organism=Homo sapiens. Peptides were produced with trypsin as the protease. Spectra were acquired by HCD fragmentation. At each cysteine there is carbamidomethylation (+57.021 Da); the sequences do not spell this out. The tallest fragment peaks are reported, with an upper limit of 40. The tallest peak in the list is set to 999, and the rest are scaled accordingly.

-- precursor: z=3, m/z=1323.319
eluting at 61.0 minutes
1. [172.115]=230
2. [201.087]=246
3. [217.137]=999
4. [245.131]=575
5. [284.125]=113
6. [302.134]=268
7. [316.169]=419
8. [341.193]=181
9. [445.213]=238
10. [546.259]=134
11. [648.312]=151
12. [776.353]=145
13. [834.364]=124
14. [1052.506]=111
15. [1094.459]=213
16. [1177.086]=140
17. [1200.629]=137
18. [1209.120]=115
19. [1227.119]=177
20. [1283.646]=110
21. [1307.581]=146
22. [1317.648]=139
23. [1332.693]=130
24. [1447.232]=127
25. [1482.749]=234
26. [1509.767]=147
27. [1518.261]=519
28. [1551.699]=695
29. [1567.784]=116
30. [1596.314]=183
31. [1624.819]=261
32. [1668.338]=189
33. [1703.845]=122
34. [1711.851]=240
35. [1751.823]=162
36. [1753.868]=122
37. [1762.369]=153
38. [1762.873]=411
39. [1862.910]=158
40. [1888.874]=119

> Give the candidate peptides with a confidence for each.
MIAETSSGGVAANDVIVHITLHSLPFGGVGNSGMGSYHGK
How sure: 0.99
Other candidates: n/a

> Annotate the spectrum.
m/z 201.087: internal-AE
m/z 217.137: a2
m/z 245.131: b2
m/z 284.125: internal-AET-18
m/z 302.134: internal-AET
m/z 316.169: b3
m/z 341.193: y3
m/z 445.213: b4
m/z 546.259: b5
m/z 648.312: y6
m/z 776.353: y16^2
m/z 834.364: b9
m/z 1094.459: y11
m/z 1177.086: y23^2
m/z 1200.629: b24-17^2
m/z 1209.120: b24^2
m/z 1307.581: y14
m/z 1317.648: precursor-17^3
m/z 1332.693: y26^2
m/z 1447.232: y28^2
m/z 1482.749: y29^2
m/z 1509.767: y30-17^2
m/z 1518.261: y30^2
m/z 1551.699: y16
m/z 1567.784: y31^2
m/z 1596.314: y32^2
m/z 1624.819: y33^2
m/z 1668.338: y34^2
m/z 1711.851: y35^2
m/z 1751.823: y18
m/z 1753.868: y36-17^2
m/z 1762.369: y36^2
m/z 1762.873: y36^2 iso1
m/z 1888.874: y19